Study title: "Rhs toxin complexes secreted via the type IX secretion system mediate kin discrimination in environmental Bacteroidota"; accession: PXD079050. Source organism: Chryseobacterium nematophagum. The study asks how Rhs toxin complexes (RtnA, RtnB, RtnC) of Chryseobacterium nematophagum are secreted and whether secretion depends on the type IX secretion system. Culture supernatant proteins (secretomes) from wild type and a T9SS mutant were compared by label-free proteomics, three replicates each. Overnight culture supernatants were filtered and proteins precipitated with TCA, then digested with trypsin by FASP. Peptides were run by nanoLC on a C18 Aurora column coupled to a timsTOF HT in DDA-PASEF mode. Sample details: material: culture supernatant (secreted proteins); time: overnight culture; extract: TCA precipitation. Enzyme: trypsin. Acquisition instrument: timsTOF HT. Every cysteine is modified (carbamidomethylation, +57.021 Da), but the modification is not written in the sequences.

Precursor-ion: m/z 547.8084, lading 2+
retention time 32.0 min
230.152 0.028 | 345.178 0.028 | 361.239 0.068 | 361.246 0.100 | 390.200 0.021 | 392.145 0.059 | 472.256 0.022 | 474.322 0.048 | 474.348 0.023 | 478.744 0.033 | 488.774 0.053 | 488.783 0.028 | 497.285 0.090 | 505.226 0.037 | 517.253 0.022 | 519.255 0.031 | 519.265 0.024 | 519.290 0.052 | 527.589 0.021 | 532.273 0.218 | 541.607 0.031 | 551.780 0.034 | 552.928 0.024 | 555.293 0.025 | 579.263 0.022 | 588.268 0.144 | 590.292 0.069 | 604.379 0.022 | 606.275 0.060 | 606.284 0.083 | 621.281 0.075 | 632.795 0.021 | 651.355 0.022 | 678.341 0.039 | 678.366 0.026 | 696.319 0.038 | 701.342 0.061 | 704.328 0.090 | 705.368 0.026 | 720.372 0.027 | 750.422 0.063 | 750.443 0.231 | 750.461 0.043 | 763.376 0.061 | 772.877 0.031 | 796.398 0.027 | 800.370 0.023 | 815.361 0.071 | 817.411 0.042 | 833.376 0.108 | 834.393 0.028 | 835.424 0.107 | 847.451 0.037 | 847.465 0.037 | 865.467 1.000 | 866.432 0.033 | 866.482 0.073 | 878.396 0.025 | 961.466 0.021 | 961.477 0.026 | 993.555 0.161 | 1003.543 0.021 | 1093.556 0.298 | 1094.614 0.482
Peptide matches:
1. TKDFEITIK - 99%
PTMs: none; Monoisotopic mass: 1093.6019 Da; Bond coverage: 6 of 8; Taxon: Chryseobacterium nematophagum; Measured neutral mass: 1093.602 Da
Matched peaks: 230.152 (b2), 345.178 (b3), 361.246 (y3), 392.145 (DFE internal), 474.322 (y4), 488.774 (y8-NH3++), 497.285 (y8++), 621.281 (b5), 750.443 (y6), 817.411 (b7-H2O), 835.424 (b7), 847.451 (y7-H2O), 865.467 (y7), 993.555 (y8), 1094.614 (parent)